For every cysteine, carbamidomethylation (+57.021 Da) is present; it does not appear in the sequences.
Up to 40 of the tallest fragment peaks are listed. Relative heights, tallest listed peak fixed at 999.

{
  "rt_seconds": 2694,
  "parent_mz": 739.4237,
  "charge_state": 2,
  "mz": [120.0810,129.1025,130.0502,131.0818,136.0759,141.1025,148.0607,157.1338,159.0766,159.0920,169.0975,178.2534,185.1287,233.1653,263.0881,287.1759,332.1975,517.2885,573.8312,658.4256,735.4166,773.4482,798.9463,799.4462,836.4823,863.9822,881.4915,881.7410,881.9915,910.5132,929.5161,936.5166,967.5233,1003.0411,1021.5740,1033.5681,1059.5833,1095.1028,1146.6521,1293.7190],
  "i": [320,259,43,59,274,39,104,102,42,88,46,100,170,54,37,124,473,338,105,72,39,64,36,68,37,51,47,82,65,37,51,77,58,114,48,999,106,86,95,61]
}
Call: ALFLPYDLKRLE
ID confidence: firm, 99%
Calculated mass: 1476.8341 Da
Intensity explained: 65%
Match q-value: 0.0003
Species: Homo sapiens
Assigned peaks:
| m/z | ion |
|---|---|
| 1033.5681 | y8 |
| 332.1975 | b3 |
| 517.2885 | y8++ |
| 120.0810 | imm F |
| 136.0759 | imm Y |
| 185.1287 | b2 |
| 573.8312 | y9++ |
| 148.0607 | y1 |
| 157.1338 | a2 |
| 1146.6521 | y9 |
| 936.5166 | y7 |
| 658.4256 | y5 |
| 773.4482 | y6 |
| 1293.7190 | y10 |
| 130.0502 | y1-H2O |

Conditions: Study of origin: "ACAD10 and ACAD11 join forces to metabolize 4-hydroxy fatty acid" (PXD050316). The origin of the sample is Homo sapiens. The sample: material: cell lysate affinity pull-down; extract: anti-HA pull-down. The proteins were cleaved with Glu-C. MS/MS on Orbitrap Fusion Lumos, fragmentation by HCD.